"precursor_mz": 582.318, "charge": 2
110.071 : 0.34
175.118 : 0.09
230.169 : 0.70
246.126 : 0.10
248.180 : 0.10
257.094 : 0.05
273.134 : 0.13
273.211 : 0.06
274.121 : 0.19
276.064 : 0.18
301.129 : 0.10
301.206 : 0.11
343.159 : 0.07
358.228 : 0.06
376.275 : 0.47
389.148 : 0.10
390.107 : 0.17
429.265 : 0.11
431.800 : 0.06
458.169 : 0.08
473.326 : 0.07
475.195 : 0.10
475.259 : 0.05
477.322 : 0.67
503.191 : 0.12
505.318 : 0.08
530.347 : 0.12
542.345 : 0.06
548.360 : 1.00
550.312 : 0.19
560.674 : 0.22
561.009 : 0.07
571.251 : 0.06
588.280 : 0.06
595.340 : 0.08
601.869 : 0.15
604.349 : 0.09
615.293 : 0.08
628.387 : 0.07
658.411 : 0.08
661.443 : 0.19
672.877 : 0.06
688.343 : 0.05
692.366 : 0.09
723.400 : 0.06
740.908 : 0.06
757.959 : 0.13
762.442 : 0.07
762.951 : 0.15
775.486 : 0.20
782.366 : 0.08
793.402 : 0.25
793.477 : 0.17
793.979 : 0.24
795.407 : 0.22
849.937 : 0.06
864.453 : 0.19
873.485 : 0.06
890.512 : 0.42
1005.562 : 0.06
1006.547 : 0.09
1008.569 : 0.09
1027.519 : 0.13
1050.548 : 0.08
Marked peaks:
230.169 → cleaved tag
246.126 → a2
274.121 → b2
343.159 → DNL internal
376.275 → y1
389.148 → b3
390.107 → C[+57.0215]DN internal
475.195 → a4
477.322 → y2
503.191 → b4
530.347 → y3-H2O
548.360 → y3
661.443 → y4
775.486 → y5
873.485 → y6-NH3
890.512 → y6
1050.548 → y7
Hits:
1. IC[+57.0215]DNLATK[+229.1629] - very strong
Intensity explained: 48%
Bonds covered: 7 of 7
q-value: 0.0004
Source protein: Vitamin D-binding protein (GC, A0ABI7XRM3)
Protein positions: 285-292
Organism: Felis catus
Residues the ladder does not order: none

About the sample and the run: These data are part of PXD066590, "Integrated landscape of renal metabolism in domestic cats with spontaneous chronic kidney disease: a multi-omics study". Sample from Felis catus. Sample conditions: material: kidney cortex. Digestion enzyme: trypsin. The peptides were measured on Orbitrap Fusion Lumos.